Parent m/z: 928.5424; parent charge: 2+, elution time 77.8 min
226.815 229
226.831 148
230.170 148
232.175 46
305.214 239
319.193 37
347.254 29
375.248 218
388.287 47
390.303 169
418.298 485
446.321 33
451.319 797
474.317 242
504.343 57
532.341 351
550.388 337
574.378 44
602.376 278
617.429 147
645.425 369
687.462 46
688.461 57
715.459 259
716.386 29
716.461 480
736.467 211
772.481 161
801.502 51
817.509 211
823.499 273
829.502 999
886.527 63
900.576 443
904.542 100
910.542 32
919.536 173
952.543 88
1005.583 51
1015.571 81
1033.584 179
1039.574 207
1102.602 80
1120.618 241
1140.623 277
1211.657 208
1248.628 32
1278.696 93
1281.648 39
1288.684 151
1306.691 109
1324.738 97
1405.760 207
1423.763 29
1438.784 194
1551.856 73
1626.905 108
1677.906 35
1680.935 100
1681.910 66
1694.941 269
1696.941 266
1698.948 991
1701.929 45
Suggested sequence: [TMTpro]-LNLATSESWVK[TMTpro]
Match confidence: 50%
Other candidates: [TMTpro]-LNIATSESWVK[TMTpro] (confidence 50%)
Matched peaks under the best match: {"y1": 451.319, "b1": 418.298, "b4": 716.461, "b3": 645.425, "b2": 532.341, "y2": 550.388, "y7": 1140.623, "y4": 823.499, "b8": 1120.618, "whole tag": 305.214, "y3": 736.467, "b5": 817.509, "y8": 1211.657, "y6": 1039.574, "b10": 1405.760, "y10": 1438.784, "b7": 1033.584, "p-H2O^2": 919.536, "a1": 390.303, "b9-H2O": 1288.684, "a3": 617.429, "b9": 1306.691, "b6": 904.542, "y9": 1324.738, "a9": 1278.696, "y5": 952.543, "b7-H2O": 1015.571, "b8-H2O": 1102.602, "b6-H2O": 886.527, "a2": 504.343, "a7": 1005.583}

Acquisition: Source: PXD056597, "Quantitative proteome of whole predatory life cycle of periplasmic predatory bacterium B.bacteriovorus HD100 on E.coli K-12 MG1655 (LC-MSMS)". Sample source (organism): Bdellovibrio bacteriovorus HD100. The sample: strain: HD100 and K-12 MG1655; material: cell pellet; genotype: wild type; medium: Ca/HEPES buffer. The peptides result from digestion with trypsin. Instrument for these spectra: Orbitrap Fusion Lumos.